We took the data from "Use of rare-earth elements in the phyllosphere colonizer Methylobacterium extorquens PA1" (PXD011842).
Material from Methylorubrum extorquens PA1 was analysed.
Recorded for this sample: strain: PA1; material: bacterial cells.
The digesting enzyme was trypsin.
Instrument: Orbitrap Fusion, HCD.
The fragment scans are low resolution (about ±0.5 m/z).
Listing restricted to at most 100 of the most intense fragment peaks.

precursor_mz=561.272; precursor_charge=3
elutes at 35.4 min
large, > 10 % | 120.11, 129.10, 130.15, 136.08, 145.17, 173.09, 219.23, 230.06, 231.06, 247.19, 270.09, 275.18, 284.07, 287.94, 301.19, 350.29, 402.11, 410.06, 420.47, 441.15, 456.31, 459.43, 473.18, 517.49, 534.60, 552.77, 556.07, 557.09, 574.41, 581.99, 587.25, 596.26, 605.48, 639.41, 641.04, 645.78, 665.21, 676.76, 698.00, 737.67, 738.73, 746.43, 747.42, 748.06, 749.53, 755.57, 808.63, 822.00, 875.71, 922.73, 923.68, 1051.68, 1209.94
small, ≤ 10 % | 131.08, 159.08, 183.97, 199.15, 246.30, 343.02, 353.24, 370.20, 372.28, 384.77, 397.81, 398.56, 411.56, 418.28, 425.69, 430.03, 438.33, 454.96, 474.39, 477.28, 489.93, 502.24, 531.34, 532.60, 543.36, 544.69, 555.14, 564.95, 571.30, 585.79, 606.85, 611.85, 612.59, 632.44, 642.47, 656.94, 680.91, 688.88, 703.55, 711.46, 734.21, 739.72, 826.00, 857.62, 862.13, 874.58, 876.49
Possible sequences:
1. TADNASAENAYDALKK (confidence 99%)
Calculated monoisotopic mass: 1680.7955 Da
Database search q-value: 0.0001
Protein: Chaperone protein ClpB (clpB, B7L2I0)
Observed mass: 1680.794 Da
Interpreted peaks: 136.08 = imm(Y) | 145.17 = a2 | 173.09 = b2 | 270.09 = b3-H2O | 275.18 = y2 | 287.94 = y5²⁺ or b3 | 402.11 = b4 | 459.43 = y4 | 473.18 = b5 or b10²⁺ | 543.36 = b6-NH3 | 574.41 = y5 | 605.48 = y11²⁺ | 612.59 = b12²⁺ | 641.04 = y12²⁺ | 698.00 = y13²⁺ | 737.67 = y6 | 738.73 = y6 13C | 746.43 = y14-H2O²⁺ | 755.57 = y14²⁺ | 808.63 = y7 | 874.58 = b9 | 922.73 = y8 | 923.68 = y8 13C | 1051.68 = y9